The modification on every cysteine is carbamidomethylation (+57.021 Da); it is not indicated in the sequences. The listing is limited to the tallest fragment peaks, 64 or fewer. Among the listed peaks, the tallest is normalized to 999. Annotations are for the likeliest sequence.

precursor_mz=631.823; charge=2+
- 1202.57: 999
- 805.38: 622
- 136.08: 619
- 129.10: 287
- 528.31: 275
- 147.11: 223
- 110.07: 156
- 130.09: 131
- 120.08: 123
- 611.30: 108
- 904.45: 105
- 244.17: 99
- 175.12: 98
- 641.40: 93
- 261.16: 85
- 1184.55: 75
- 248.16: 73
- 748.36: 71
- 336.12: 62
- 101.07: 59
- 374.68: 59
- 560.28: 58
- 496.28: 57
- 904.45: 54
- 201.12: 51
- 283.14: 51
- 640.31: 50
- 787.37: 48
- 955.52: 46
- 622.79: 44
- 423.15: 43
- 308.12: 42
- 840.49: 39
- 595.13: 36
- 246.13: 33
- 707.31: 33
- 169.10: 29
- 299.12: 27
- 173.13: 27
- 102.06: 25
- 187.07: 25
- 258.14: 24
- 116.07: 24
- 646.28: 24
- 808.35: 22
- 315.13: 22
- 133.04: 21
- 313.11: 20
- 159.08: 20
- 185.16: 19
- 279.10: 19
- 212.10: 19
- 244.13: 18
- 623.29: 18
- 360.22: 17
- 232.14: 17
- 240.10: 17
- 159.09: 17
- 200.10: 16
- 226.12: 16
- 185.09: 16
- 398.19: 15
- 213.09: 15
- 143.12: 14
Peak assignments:
* 147.11 = y1
* 261.16 = y2
* 360.22 = y3
* 528.31 = y5
* 641.40 = y6
* 840.49 = y8
* 955.52 = y9
* 308.12 = b3
* 423.15 = b4
* 129.10 = y1-H2O
* 130.09 = y1-NH3
* 244.13 = y2-NH3
* 315.13 = int DAQ
* 336.12 = int GYD
* 101.07 = imm(Q)
* 136.08 = imm(Y)
ID: SGYDAQLPAVNK
Certainty: confident, 99%
Could also be: n/a
Modified residues: none
Calculated mass: 1261.6303 Da
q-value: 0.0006
Protein match: Uncharacterized protein (Tb07.22O10.180, Q57XQ0)
Protein positions: 504-515
Species: Trypanosoma brucei
Neutral mass: 1261.631 Da
Order not shown by the fragments: S1-Y3, A5-Q6, P8-A9

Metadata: The sample comes from Trypanosoma brucei. Sample conditions: material: cells; time: bloodstream form. Digestion: trypsin. Instrument: Q Exactive. Fragments with a clear isotope pattern were recalculated as singly charged ions.